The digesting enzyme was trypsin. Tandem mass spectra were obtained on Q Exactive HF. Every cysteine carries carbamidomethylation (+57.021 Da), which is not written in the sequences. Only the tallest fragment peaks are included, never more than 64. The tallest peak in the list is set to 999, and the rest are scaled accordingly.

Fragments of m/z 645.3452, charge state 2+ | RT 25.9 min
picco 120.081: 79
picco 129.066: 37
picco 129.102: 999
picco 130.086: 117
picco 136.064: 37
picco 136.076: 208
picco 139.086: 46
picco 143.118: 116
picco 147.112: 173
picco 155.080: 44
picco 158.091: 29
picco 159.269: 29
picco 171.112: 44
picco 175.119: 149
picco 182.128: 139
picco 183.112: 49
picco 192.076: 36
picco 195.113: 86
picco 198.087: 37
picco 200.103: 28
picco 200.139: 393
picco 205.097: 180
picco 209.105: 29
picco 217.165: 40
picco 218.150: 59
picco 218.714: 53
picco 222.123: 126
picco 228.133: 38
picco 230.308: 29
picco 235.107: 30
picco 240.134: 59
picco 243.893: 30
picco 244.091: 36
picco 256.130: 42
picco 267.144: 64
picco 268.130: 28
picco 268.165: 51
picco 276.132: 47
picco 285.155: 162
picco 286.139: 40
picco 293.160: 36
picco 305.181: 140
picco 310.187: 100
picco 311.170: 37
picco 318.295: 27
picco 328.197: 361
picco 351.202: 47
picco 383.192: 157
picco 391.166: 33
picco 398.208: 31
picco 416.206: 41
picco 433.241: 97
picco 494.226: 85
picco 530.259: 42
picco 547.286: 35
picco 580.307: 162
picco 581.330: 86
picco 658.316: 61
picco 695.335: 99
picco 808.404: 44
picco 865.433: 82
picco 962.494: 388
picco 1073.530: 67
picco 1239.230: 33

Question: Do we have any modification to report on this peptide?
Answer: None.

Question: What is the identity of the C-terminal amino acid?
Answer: Lysine [K].

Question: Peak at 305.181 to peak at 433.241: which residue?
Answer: The gap amounts to 128.060; the matching residue is glutamine (Q) at residue mass 128.059.

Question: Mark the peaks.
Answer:
147.112: y(1) +K
218.150: y(2) +A
305.181: y(3) +S
433.241: y(4) +Q
580.307: y(5) +F
695.335: y(6) +D
865.433: y(8) +GL
962.494: y(9) +P
200.139: b(2) +AK
328.197: b(3) +Q
129.102: y(1)-H2O
130.086: y(1)-NH3
1073.530: y(10)-NH3
182.128: b(2)-H2O
183.112: b(2)-NH3
310.187: b(3)-H2O
311.170: b(3)-NH3
143.118: int(GL-CO)
155.080: int(PG)
171.112: int(GL)
268.165: int(PGL)
276.132: int(FQ)
286.139: int(GLD)
383.192: int(PGLD)
530.259: int(PGLDF)
658.316: int(PGLDFQ)
120.081: F immonium

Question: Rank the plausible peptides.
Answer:
1) AKQPGLDFQSAK | 99%

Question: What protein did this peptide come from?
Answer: Protein translocase subunit SecY (secY, B4F1K4, Proteus mirabilis), residues 2 to 13.

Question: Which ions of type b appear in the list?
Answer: b2 and b3.

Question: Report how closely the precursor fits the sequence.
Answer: Expected m/z 645.3461; deviation -1.3 ppm.

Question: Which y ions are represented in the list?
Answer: y1, y2, y3, y4, y5, y6, y8 and y9.